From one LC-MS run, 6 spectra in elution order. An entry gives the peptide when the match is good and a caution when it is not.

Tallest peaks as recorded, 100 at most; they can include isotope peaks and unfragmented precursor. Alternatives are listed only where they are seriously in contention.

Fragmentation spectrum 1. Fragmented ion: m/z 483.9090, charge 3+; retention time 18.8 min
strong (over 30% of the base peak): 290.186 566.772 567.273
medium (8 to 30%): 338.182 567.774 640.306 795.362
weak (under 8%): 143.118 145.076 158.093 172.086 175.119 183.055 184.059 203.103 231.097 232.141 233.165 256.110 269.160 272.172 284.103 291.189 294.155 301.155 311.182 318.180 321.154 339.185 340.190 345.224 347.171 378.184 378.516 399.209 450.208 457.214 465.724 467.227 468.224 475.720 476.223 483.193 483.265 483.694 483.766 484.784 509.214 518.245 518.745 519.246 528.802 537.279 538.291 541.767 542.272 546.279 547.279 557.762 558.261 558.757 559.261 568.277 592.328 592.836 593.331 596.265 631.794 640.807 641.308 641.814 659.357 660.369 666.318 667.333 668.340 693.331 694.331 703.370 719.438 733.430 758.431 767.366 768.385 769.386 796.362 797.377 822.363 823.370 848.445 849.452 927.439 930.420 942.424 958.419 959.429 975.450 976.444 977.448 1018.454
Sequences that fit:
1. [Acetyl]-KFPGRPEEEYR 0.98
Peak labels:
a1: 143.118
y1-NH3: 158.093
y1: 175.119
a2: 290.186
a2 M+1: 291.189
b2-NH3: 301.155
PGR internal: 311.182
b2: 318.180
y2-NH3: 321.154
y2: 338.182
y2 M+1: 339.185
y2 M+2: 340.190
y9^3: 378.184
y9^3 M+1: 378.516
y3: 467.227
y8^2: 518.245
y8^2 M+1: 518.745
y8^2 M+2: 519.246
PGRPE internal: 537.279
y9-H2O^2: 557.762
y9-NH3^2: 558.261
y9-NH3^2 M+1: 558.757
y9-NH3^2 M+2: 559.261
y9^2: 566.772
y9^2 M+1: 567.273
y9^2 M+2: 567.774
y9^2 M+3: 568.277
y4: 596.265
y10-NH3^2: 631.794
y10^2: 640.306
y10^2 M+1: 640.807
y10^2 M+2: 641.308
y10^2 M+3: 641.814
PGRPEE internal: 666.318
y6: 822.363
y6 M+1: 823.370
y8-NH3: 1018.454

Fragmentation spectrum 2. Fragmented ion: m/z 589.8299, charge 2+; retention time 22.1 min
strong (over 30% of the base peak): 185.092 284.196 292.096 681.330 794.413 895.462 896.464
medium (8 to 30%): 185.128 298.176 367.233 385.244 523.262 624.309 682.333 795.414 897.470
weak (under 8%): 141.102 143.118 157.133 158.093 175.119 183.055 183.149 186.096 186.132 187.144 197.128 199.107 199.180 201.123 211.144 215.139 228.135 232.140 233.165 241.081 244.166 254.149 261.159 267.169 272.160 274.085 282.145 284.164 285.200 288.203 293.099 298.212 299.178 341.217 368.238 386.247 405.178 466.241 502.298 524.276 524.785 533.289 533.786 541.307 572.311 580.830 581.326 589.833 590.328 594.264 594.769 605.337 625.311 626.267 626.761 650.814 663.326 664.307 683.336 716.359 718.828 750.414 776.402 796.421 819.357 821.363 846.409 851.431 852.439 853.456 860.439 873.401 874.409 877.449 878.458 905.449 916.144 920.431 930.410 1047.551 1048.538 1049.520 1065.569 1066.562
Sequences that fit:
1. IK[Acetyl]TLGTGSFGR 0.85
2. [Acetyl]-IKTLGTGSFGR 0.15
Peak labels for the first candidate:
immonium K(ac): 143.118
y1-NH3: 158.093
y1: 175.119
TL-CO internal: 187.144
TL-H2O internal: 197.128
TL internal: 215.139
y2: 232.140
K[Acetyl]T-CO internal: 244.166
K[Acetyl]T-H2O internal: 254.149
b2-NH3: 267.169
K[Acetyl]T internal: 272.160
b2: 284.196
b2 M+1: 285.200
b3-H2O: 367.233
b3-H2O M+1: 368.238
b3: 385.244
b3 M+1: 386.247
y4: 466.241
y5: 523.262
y10^2: 533.289
y10^2 M+1: 533.786
precursor-H2O^2: 580.830
precursor^2: 589.833
y6: 624.309
y6 M+1: 625.311
y7-H2O: 663.326
y7-NH3: 664.307
y7: 681.330
y7 M+1: 682.333
y7 M+2: 683.336
y8-H2O: 776.402
y8: 794.413
y8 M+1: 795.414
y8 M+2: 796.421
y9-H2O: 877.449
y9-H2O M+1: 878.458
y9: 895.462
y9 M+1: 896.464
y9 M+2: 897.470
y10-H2O: 1047.551
y10-NH3: 1048.538
y10: 1065.569

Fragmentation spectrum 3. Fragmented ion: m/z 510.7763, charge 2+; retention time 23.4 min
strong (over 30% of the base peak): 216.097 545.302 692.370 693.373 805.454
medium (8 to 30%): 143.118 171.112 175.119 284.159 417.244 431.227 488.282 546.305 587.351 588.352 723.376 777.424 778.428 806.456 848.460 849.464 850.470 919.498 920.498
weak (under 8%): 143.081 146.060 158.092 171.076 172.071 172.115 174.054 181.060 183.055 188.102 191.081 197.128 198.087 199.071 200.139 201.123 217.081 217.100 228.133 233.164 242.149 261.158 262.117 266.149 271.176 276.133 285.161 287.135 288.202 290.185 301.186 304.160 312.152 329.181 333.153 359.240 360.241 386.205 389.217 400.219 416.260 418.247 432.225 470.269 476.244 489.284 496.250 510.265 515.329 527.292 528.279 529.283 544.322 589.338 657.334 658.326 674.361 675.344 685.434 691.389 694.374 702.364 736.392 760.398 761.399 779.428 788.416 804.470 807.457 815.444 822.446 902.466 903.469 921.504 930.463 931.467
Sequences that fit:
1. TNIFQIQ[Deamidated]R 0.99
Peak labels:
y1-NH3: 158.092
y1: 175.119
a2: 188.102
b2-H2O: 198.087
b2-NH3: 199.071
NI-CO internal: 200.139
b2: 216.097
b2 M+1: 217.100
NI internal: 228.133
IF-CO internal: 233.164
QI internal: 242.149
IF internal: 261.158
FQ internal: 276.133
y2-NH3: 287.135
a3: 301.186
y2: 304.160
b3-NH3: 312.152
b3: 329.181
IFQ internal: 389.217
y3-NH3: 400.219
y3: 417.244
y3 M+1: 418.247
b4: 476.244
y4-H2O: 527.292
y4-NH3: 528.279
y4-NH3 M+1: 529.283
y4: 545.302
y4 M+1: 546.305
y5-NH3: 675.344
y5: 692.370
y5 M+1: 693.373
y5 M+2: 694.374
y6: 805.454
y6 M+1: 806.456
y6 M+2: 807.457
y7-NH3: 902.466
y7-NH3 M+1: 903.469
y7: 919.498
y7 M+1: 920.498
y7 M+2: 921.504

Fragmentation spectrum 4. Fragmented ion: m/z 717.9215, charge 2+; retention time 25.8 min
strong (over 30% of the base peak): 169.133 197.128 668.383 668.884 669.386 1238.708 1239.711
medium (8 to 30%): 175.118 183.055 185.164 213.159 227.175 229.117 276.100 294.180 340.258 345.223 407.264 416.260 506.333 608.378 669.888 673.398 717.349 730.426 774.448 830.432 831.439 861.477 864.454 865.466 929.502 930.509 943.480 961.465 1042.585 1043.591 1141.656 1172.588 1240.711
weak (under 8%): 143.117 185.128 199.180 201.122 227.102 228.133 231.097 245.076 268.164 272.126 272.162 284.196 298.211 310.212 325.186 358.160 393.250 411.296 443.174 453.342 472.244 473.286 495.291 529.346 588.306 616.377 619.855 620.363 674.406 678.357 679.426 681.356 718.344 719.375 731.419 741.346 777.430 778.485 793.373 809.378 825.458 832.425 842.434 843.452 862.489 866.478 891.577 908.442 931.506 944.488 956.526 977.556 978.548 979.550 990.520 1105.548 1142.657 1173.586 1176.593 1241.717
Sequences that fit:
1. VPPVIVLEN[Deamidated]QGLR 0.90
2. VPPVIVLENQ[Deamidated]GLR 0.10
Peak labels for the first candidate:
a2: 169.133
y1: 175.118
VI-CO internal: 185.164
b2: 197.128
VI internal: 213.159
EN[Deamidated] internal: 245.076
b3: 294.180
PVI internal: 310.212
y3: 345.223
LEN[Deamidated] internal: 358.160
b4: 393.250
PPVI internal: 407.264
y4: 473.286
b5: 506.333
y5: 588.306
y11^2: 619.855
y12^2: 668.383
y12^2 M+1: 668.884
y12^2 M+2: 669.386
y12^2 M+3: 669.888
y7: 830.432
y7 M+1: 831.439
y8: 929.502
y8 M+1: 930.509
y8 M+2: 931.506
y9: 1042.585
y9 M+1: 1043.591
y10: 1141.656
y10 M+1: 1142.657
y11: 1238.708
y11 M+1: 1239.711
y11 M+2: 1240.711
y11 M+3: 1241.717

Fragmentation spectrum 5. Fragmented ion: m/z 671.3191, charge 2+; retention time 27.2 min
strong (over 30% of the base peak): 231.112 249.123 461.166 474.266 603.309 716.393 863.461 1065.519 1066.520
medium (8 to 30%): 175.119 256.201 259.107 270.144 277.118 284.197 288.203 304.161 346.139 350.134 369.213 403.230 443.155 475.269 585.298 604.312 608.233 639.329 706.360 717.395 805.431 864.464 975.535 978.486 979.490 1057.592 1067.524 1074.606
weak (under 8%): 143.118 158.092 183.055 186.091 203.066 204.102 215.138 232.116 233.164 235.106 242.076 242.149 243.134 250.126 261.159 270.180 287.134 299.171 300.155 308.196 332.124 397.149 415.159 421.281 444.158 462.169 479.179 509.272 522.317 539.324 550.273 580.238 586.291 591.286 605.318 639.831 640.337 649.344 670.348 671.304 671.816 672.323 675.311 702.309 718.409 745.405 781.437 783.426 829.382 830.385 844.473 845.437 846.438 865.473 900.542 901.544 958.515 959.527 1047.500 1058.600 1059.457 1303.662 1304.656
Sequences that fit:
1. EFSDFIQ[Deamidated]AVER 0.99
Peak labels:
y1-NH3: 158.092
y1: 175.119
SD internal: 203.066
IQ[Deamidated]-CO internal: 215.138
FI-CO internal: 233.164
FS internal: 235.106
IQ[Deamidated] internal: 243.134
a2: 249.123
a2 M+1: 250.126
b2-H2O: 259.107
FI internal: 261.159
b2: 277.118
y2-NH3: 287.134
Q[Deamidated]AV internal: 300.155
y2: 304.161
FSD-H2O internal: 332.124
b3-H2O: 346.139
FSD internal: 350.134
y3: 403.230
b4-H2O: 461.166
b4-H2O M+1: 462.169
y4: 474.266
y4 M+1: 475.269
b4: 479.179
y5-H2O: 585.298
y5: 603.309
y5 M+1: 604.312
y5 M+2: 605.318
b5-H2O: 608.233
y6: 716.393
y6 M+1: 717.395
y7: 863.461
y7 M+1: 864.464
y7 M+2: 865.473
y8: 978.486
y8 M+1: 979.490
y9-H2O: 1047.500
y9: 1065.519
y9 M+1: 1066.520
y9 M+2: 1067.524

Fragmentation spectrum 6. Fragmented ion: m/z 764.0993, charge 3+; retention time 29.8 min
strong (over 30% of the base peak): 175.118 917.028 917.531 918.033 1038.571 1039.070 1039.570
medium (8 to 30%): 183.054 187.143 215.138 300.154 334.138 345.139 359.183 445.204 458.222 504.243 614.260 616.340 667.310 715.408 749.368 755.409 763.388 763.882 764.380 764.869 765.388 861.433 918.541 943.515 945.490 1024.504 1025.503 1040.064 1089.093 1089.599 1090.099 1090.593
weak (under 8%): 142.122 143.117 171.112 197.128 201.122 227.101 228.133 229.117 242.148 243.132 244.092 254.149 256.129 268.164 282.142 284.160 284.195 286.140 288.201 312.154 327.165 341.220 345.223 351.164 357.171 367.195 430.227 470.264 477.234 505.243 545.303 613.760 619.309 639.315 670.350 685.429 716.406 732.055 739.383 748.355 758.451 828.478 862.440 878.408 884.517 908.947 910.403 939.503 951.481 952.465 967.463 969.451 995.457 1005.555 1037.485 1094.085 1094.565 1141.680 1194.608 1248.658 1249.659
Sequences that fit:
1. LTGGEPLIRPDVVDIVAQLQ[Deamidated]R 0.65
2. LTGGEPLIRPDVVDIVAQ[Deamidated]LQR 0.30
Peak labels for the first candidate:
y1: 175.118
a2: 187.143
b2-H2O: 197.128
b2: 215.138
GGE internal: 244.092
b3-H2O: 254.149
IVA internal: 284.195
PDV internal: 312.154
TGGE internal: 345.139
a5: 430.227
b5: 458.222
y4: 545.303
y5: 616.340
y6: 715.408
y6 M+1: 716.406
y16^2: 917.028
y16^2 M+1: 917.531
y16^2 M+2: 918.033
y16^2 M+3: 918.541
y8: 943.515
y19^2: 1038.571
y19^2 M+1: 1039.070
y19^2 M+2: 1039.570
y19^2 M+3: 1040.064
y20^2: 1089.093
y20^2 M+1: 1089.599
y20^2 M+2: 1090.099
y20^2 M+3: 1090.593

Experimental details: In terms of species, the sample is from Homo sapiens. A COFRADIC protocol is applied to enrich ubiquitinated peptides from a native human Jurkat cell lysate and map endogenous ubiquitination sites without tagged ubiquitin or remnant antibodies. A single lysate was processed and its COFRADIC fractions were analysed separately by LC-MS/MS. Sample conditions: run type: fraction series; strain: Jurkat; material: cell lysate; extract: ubiquitinated peptides (COFRADIC enrichment); method: Q Exactive. Enzyme used for proteolysis: trypsin. Method used for fragmentation: HCD.